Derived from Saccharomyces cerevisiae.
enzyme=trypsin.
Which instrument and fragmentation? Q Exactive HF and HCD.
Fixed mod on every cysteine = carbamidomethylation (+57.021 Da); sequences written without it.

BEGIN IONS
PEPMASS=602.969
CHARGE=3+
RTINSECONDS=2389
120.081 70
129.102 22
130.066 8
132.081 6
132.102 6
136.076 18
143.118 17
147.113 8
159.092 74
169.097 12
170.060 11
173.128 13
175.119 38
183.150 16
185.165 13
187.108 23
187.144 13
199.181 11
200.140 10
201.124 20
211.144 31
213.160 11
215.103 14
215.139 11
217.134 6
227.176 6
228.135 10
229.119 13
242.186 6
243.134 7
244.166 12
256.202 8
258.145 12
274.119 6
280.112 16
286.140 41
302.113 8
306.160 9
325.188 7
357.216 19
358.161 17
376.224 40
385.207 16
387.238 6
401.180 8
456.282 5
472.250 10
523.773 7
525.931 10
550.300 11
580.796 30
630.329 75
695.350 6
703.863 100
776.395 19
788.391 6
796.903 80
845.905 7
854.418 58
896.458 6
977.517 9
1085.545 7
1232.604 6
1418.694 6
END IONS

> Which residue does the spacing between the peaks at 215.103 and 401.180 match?
The step is 186.077; tryptophan (W) has residue mass 186.079 and matches it.

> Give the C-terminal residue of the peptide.
Arginine (R)

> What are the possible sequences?
VDWFVNNRPEIFDR
Match confidence: very strong, 99%

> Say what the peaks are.
imm. F = 120.081, imm. W = 159.092, y1 = 175.119, a2 = 187.108, b2 = 215.103, EI-CO internal = 215.139, EI internal = 243.134, DW-CO internal = 274.119, DW internal = 302.113, b3 = 401.180, y8²⁺ = 523.773, y4 = 550.300, y9²⁺ = 580.796, y10²⁺ = 630.329, y11-NH3²⁺ = 695.350, y11²⁺ = 703.863, y6 = 776.395, y12-NH3²⁺ = 788.391, y12²⁺ = 796.903, y13-NH3²⁺ = 845.905, y13²⁺ = 854.418

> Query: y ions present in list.
y1, y4, y6, y8, y9, y10, y11, y12 and y13.